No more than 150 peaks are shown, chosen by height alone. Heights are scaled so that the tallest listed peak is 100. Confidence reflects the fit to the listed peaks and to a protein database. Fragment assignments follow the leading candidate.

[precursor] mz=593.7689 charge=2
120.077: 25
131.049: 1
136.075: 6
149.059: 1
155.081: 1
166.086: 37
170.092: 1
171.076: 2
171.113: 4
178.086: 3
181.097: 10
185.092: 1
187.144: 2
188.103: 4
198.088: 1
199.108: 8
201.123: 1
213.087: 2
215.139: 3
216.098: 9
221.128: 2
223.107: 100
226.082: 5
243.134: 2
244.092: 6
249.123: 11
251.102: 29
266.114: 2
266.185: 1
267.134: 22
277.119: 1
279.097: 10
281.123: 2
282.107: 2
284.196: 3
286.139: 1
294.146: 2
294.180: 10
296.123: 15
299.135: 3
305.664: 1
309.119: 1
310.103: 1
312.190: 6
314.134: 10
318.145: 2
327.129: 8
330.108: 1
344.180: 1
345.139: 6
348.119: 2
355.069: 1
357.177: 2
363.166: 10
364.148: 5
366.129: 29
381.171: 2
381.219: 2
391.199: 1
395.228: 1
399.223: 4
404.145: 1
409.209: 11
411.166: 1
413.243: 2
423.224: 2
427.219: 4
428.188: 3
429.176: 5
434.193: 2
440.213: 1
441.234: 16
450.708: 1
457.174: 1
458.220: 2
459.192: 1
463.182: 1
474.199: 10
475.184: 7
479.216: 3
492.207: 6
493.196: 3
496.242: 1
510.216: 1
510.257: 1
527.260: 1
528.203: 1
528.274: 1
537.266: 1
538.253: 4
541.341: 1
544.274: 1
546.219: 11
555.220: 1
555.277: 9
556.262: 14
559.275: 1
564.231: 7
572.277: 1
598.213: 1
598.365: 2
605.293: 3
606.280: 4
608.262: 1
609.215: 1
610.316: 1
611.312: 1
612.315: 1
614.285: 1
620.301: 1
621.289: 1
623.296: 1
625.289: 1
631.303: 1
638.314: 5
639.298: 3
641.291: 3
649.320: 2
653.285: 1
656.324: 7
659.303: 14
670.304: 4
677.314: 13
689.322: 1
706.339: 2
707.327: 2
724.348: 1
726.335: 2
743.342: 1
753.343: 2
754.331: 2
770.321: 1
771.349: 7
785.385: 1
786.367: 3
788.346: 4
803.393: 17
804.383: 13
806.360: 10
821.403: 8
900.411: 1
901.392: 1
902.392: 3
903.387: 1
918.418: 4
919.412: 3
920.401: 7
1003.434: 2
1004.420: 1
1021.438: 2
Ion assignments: [(166.086, "y1 +F"), (267.134, "y2 +T"), (510.216, "y4 +EN"), (724.348, "y6 +TI"), (821.403, "y7 +P"), (251.102, "b2 +SY"), (366.129, "b3 +D"), (463.182, "b4 +P"), (564.231, "b5 +T"), (677.314, "b6 +I"), (806.360, "b7 +E"), (920.401, "b8 +N"), (1021.438, "b9 +T"), (249.123, "y2-18"), (363.166, "y3-18"), (364.148, "y3-17"), (492.207, "y4-18"), (493.196, "y4-17"), (605.293, "y5-18"), (606.280, "y5-17"), (706.339, "y6-18"), (707.327, "y6-17"), (803.393, "y7-18"), (804.383, "y7-17"), (918.418, "y8-18"), (348.119, "b3-18"), (546.219, "b5-18"), (659.303, "b6-18"), (788.346, "b7-18"), (902.392, "b8-18"), (1003.434, "b9-18"), (1004.420, "b9-17"), (223.107, "a2"), (649.320, "a6"), (171.113, "internal PT-28"), (181.097, "internal PT-18"), (185.092, "internal DP-28"), (187.144, "internal TI-28"), (188.103, "internal NT-28"), (198.088, "internal NT-18"), (199.108, "internal PT"), (213.087, "internal DP"), (215.139, "internal TI"), (216.098, "internal NT"), (226.082, "internal EN-18"), (243.134, "internal IE"), (244.092, "internal EN"), (279.097, "internal YD"), (294.180, "internal PTI-18"), (296.123, "internal DPT-18"), (312.190, "internal PTI"), (314.134, "internal DPT"), (327.129, "internal ENT-18"), (344.180, "internal TIE"), (345.139, "internal ENT"), (357.177, "internal IEN"), (427.219, "internal DPTI"), (441.234, "internal PTIE"), (555.277, "internal PTIEN"), (656.324, "internal PTIENT"), (136.075, "Y immonium")]
Call: SYDPTIENTF, probability 99%
Elemental formula: C53H75N11O20; Cleavages seen: 8 of 9; Species: Homo sapiens; Observed mass: 1185.523 Da; Residues the ladder does not order: S1-Y2

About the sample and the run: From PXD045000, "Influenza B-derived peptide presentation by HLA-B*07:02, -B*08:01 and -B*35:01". Species: Homo sapiens. The peptides were measured without protease digestion. Instrument: Q Exactive.